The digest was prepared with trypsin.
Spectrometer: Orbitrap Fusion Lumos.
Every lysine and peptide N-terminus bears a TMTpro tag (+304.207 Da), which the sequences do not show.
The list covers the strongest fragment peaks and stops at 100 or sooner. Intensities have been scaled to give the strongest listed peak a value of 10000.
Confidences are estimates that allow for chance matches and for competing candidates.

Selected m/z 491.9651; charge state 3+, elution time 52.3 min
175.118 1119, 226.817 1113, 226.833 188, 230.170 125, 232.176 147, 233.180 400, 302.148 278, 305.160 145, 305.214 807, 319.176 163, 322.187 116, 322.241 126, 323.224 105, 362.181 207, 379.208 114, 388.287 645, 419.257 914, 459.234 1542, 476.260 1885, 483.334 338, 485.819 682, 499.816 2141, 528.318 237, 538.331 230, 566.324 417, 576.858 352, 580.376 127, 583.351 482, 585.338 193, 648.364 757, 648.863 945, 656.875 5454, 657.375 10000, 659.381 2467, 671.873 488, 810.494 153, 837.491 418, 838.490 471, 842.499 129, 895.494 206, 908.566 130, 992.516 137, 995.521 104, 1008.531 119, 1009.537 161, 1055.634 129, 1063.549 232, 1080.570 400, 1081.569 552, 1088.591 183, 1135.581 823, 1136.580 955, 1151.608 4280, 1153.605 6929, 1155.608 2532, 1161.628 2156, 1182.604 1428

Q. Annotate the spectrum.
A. 175.118 [y1]; 322.187 [y2]; 379.208 [y3]; 476.260 [y4]; 908.566 [y5]; 1055.634 [y6]; 528.318 [y6^2]; 419.257 [b1]; 566.324 [b2]; 499.816 [b3^2]; 576.858 [b5^2]; 305.160 [y2-NH3]; 362.181 [y3-NH3]; 459.234 [y4-NH3]; 538.331 [a2]; 305.214 [intact tag]

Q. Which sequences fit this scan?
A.
1) NFKPGFR 99%

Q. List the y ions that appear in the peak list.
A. y1, y2, y3, y4, y5 and y6.

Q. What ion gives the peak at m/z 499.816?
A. What appears at m/z 499.816 is b3^2, namely the first 3 residues (NFK), charge 2+.

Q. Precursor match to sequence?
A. A theoretical m/z of 491.9656 puts the error at -1.0 ppm.

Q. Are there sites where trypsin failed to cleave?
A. Missed sites: 0.